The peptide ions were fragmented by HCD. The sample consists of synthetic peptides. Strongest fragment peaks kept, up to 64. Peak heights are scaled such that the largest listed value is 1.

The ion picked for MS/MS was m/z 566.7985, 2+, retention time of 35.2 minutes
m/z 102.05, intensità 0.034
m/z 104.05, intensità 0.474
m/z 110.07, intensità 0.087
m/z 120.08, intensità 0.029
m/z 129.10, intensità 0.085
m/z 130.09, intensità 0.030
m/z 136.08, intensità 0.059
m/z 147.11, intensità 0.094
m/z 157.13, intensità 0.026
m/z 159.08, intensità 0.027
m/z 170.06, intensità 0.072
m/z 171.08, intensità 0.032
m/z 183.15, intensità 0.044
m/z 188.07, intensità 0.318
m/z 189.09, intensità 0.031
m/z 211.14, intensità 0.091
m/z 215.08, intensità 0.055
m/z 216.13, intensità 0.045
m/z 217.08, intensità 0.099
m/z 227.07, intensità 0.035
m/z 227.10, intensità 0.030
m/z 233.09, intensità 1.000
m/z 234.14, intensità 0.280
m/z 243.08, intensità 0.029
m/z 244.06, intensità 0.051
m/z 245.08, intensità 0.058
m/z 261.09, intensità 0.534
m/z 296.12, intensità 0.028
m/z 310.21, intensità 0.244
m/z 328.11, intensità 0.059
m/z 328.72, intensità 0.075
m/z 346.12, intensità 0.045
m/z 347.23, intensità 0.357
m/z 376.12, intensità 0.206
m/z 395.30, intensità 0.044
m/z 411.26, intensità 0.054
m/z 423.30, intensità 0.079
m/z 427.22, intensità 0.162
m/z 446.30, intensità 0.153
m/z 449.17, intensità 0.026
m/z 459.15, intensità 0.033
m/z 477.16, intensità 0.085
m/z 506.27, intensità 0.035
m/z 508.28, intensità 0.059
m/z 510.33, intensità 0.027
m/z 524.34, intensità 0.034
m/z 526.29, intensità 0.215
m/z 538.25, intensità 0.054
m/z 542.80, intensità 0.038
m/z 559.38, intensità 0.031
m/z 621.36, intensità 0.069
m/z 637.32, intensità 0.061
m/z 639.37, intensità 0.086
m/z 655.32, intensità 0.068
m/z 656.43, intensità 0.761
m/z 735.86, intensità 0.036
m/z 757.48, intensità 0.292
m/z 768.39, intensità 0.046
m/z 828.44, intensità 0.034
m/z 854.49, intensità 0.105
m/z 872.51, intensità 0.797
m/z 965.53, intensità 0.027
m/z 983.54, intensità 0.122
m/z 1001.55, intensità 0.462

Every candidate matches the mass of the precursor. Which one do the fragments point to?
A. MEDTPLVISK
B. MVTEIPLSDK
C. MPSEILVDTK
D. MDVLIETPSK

MEDTPLVISK, listed as A. Number of matched b and y ions: 13 for A, 2 for B, 2 for C and 3 for D.

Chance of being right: 99%
Explained peaks:
m/z 233.09: a2+
m/z 872.51: y8+
m/z 656.43: y6+
m/z 261.09: b2+
m/z 104.05: Imm-M
m/z 1001.55: y9+
m/z 347.23: y3+
m/z 757.48: y7+
m/z 234.14: y2+
m/z 310.21: internal PLV
m/z 376.12: b3+
m/z 427.22: internal DTPL
m/z 446.30: y4+
m/z 983.54: y9-H2O+
m/z 854.49: y8-H2O+
m/z 217.08: internal DT
m/z 147.11: y1+
m/z 211.14: internal PL
m/z 477.16: b4+
m/z 129.10: y1-H2O+
m/z 423.30: internal PLVI
m/z 328.72: y6++
m/z 328.11: internal EDT-H2O
m/z 245.08: internal ED
m/z 411.26: internal TPLV
m/z 216.13: y2-H2O+
m/z 346.12: internal EDT
m/z 183.15: internal PL-CO
m/z 227.07: internal ED-H2O
m/z 102.05: Imm-E
m/z 459.15: b4-H2O+
m/z 189.09: internal DT-CO
m/z 559.38: y5+
m/z 130.09: y1-NH3+
m/z 243.08: b2-H2O+
m/z 510.33: internal PLVIS